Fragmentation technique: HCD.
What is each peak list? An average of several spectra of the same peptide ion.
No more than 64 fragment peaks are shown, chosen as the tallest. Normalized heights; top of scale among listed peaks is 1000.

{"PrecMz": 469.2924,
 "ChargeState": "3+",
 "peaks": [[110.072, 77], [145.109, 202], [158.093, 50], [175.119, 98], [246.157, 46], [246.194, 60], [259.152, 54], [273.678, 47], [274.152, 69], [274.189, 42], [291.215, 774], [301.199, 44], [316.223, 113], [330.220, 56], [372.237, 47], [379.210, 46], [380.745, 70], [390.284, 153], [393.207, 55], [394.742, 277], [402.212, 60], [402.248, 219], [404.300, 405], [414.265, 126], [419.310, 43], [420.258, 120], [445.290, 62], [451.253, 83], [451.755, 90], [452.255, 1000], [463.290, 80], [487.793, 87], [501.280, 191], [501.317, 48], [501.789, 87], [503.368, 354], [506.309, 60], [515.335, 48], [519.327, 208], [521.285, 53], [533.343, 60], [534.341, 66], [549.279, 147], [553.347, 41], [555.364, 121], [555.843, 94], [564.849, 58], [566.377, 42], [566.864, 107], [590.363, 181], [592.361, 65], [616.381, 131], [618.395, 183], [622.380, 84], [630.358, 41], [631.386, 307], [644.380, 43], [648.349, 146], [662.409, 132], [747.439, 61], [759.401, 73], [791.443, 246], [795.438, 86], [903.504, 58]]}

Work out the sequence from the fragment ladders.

Precursor m/z = 469.2924, charge = 3+, neutral mass = 1404.855 Da.

y ladder, starting at 19.018 for water plus a proton, read from the C-terminus:
y1 291.215: +272.197 = K(+144.10)
y2 404.300: +113.085 = L/I
y3 503.368: +99.068 = V
y4 618.395: +115.027 = D
y5 747.439: +129.044 = E
From: last y ion; to: whole peptide (MH+); difference: 658.42 = a gap (residues unknown)

b ladder, read from the N-terminal end, beginning with a proton (1.007):
b1 274.152: +273.145 = E with the terminal +144.10
b? 903.504: +629.352 = a gap (residues unknown)
Delta mass, final b ion to full peptide (MH+ minus water): 484.35 = a gap (residues unknown)

The complement of y 747.439 lies 385.28 from b 274.152: perhaps K(+144.10) + L/I (order unknown)

Sequence with mass gaps: (+144.10)-E[385.28 Da]EDVLK(+144.10). Read L as L or I.

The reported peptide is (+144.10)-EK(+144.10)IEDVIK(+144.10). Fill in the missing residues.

385.28 = K(+144.10)I (calculated 385.281)
Peptide mass: 1404.855 Da (calculated).

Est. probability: 99%
Explained peaks:
b5²⁺ 452.255
y1 291.215
y2 404.300
y3 503.368
b4²⁺ 394.742
cleaved tag 145.109
y4 618.395
y7²⁺ 566.864
b6²⁺ 501.789
precursor-H2O³⁺ 463.290
b1 274.152
y5 747.439
b5 903.504
b3²⁺ 330.220
internal K(+144.10)IE 515.335
b2²⁺ 273.678
a1 246.157
y1-NH3 274.189
internal K(+144.10)IED 630.358